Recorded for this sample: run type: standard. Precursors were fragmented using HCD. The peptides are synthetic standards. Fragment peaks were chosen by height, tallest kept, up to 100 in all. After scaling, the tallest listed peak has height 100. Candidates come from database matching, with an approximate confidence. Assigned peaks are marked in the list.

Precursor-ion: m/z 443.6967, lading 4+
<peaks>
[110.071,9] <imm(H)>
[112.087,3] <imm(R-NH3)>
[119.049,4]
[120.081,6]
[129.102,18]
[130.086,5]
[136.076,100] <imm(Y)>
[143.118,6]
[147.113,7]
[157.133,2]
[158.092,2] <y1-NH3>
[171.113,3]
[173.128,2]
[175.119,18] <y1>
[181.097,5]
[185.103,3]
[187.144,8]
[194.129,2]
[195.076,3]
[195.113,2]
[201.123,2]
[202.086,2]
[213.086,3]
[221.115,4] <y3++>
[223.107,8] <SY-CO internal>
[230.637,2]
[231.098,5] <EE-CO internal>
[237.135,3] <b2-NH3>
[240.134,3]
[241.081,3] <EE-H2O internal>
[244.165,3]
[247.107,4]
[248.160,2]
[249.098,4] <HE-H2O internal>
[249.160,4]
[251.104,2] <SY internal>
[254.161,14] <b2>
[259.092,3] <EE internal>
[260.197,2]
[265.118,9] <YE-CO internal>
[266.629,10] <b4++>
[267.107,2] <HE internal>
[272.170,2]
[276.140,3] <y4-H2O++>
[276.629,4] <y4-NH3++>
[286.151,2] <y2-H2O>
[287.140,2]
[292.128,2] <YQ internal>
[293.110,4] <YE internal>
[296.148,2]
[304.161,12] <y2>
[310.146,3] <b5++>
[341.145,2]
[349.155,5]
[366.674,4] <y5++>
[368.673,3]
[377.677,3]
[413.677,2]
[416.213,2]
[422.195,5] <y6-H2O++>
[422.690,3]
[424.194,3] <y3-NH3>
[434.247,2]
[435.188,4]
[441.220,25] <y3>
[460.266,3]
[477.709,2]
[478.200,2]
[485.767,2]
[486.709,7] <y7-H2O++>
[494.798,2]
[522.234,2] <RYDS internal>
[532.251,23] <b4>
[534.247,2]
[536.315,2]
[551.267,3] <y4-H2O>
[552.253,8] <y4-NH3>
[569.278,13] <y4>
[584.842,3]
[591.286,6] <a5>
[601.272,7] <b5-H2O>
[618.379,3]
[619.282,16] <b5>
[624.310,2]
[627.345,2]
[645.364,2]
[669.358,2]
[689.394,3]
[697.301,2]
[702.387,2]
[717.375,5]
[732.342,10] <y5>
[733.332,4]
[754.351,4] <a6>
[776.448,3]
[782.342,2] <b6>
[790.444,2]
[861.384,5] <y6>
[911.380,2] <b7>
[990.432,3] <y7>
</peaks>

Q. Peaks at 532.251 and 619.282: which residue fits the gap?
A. The gap comes to 87.031. The residue that fits is serine (S), residue mass 87.032.

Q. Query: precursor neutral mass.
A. Result 1770.758 Da; calc: (m/z − 1.00728) × 4.

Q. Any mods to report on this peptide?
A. The answer is no.

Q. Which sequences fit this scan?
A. PRYDSYEEYQHER
Confidence in the match: 99%